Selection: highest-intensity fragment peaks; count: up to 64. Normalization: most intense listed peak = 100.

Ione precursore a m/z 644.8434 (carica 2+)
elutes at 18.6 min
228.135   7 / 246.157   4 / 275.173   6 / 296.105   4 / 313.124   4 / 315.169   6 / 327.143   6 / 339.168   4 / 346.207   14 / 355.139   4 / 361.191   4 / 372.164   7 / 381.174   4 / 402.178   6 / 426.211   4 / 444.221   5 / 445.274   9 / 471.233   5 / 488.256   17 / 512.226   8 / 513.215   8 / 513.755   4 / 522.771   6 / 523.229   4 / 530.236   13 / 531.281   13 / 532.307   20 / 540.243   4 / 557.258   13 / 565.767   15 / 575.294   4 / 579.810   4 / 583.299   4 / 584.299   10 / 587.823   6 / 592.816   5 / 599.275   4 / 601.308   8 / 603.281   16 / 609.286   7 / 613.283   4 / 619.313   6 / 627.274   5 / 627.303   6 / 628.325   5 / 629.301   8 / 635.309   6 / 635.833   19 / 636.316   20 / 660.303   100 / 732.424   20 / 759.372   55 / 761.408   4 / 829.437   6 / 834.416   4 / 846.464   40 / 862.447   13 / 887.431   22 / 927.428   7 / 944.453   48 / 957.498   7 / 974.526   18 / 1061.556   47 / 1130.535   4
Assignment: NLSQNSLSVAQK
P(correct): 0.99
PTMs: none | Formula: C53H93N17O20 | Monoisotopic mass: 1287.6783 Da | Mass error: -4.7 ppm | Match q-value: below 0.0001
Explained peaks: 228.135 b2 | 275.173 y2 | 315.169 b3 | 346.207 y3 | 445.274 y4 | 522.771 y10-NH3²⁺ | 531.281 y10²⁺ | 532.307 y5 | 540.243 b5-NH3 | 587.823 y11²⁺ | 627.274 b6-NH3 | 635.833 precursor-H2O²⁺ | 732.424 y7 | 829.437 y8-NH3 | 846.464 y8 | 957.498 y9-NH3 | 974.526 y9 | 1061.556 y10

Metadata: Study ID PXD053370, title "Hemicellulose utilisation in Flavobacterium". The sample was taken from Flavobacterium sp. F52. Recorded for this sample: strain: DSM2064 (UW101); material: whole cells; medium: minimal A medium with xyloglucan. Proteins were cut into peptides with trypsin. Spectrometer: Orbitrap Fusion.